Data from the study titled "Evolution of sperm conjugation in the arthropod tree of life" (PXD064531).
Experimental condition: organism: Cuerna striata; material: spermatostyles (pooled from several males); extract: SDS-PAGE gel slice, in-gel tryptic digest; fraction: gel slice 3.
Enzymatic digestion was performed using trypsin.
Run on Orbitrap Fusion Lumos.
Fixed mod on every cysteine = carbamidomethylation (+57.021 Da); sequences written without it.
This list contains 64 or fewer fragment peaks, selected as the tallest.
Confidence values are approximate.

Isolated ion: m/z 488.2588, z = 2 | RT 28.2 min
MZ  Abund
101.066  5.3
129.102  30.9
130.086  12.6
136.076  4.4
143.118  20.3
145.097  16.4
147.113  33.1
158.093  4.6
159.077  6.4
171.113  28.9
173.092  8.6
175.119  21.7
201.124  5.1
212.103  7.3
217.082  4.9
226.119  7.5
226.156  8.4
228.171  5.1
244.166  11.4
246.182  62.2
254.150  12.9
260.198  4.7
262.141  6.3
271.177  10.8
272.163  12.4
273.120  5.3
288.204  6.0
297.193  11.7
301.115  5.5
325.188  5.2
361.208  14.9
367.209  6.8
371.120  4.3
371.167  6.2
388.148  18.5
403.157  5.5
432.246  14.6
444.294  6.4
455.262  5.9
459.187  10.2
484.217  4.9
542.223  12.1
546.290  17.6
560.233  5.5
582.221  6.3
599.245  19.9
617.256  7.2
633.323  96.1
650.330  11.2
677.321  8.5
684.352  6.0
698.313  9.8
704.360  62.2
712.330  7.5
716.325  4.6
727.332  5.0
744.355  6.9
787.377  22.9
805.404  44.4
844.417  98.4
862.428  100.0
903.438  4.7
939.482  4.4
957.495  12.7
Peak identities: 129.10 -> y1-H2O; 130.09 -> y1-NH3; 143.12 -> a2; 145.10 -> internal-TA-CO; 147.11 -> y1; 159.08 -> internal-GT; 171.11 -> b2; 173.09 -> internal-TA; 228.17 -> y2-H2O; 244.17 -> a3; 246.18 -> y2; 254.15 -> b3-H2O; 272.16 -> b3; 273.12 -> internal-ASN; 301.12 -> internal-NAD; 325.19 -> b4-H2O; 361.21 -> y3; 388.15 -> internal-SNAD; 432.25 -> y4; 546.29 -> y5; 633.32 -> y6; 704.36 -> y7; 712.33 -> b8-H2O; 805.40 -> y8; 844.42 -> y9-H2O; 862.43 -> y9
Rank 1: LGTASNADVK
Match confidence: 0.99
PTMs: none
Measured neutral mass: 974.503 Da
Stretches of unproven order: none